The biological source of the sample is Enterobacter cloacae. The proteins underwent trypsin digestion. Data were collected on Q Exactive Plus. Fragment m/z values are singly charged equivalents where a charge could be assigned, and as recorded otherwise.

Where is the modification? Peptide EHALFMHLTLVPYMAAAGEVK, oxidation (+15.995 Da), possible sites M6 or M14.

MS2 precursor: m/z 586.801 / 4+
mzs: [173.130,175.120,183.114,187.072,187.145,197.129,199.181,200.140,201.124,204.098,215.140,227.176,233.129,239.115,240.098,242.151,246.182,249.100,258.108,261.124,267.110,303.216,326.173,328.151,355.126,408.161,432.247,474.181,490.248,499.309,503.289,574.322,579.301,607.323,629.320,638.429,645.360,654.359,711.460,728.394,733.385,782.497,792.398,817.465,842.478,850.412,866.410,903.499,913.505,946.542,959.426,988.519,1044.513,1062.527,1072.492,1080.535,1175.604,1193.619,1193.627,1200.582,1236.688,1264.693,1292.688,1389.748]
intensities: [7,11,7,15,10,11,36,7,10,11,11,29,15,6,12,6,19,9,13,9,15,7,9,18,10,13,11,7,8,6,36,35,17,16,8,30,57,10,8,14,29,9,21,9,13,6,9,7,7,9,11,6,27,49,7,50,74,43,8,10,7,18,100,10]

Ion(s) b9 at 1080.535, b10 at 1193.619 and b11 at 1292.688: match for M14, no match for M6. The site is M14, and the peptide is written EHALFMHLTLVPYM(ox)AAAGEVK.

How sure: 0.99
Annotated peaks: 246.182 is y2, 432.247 is y4, 503.289 is y5, 574.322 is y6, 645.360 is y7, 792.398 is y8, 267.110 is b2, 866.410 is b7, 490.248 is b8(2+), 1080.535 is b9, 1193.619 is b10, 1292.688 is b11, 1389.748 is b12, 728.394 is y8-CH4SO, 988.519 is y10-CH4SO, 249.100 is b2-H2O, 1062.527 is b9-H2O, 1175.604 is b10-H2O, 239.115 is a2, 1264.693 is a11, 187.072 is internal GE, 187.145 is internal LT-CO, 197.129 is internal VP, 215.140 is internal LT, 233.129 is internal PY-CO, 240.098 is internal AGE-H2O, 258.108 is internal AGE, 261.124 is internal PY, 408.161 is internal PYM(ox)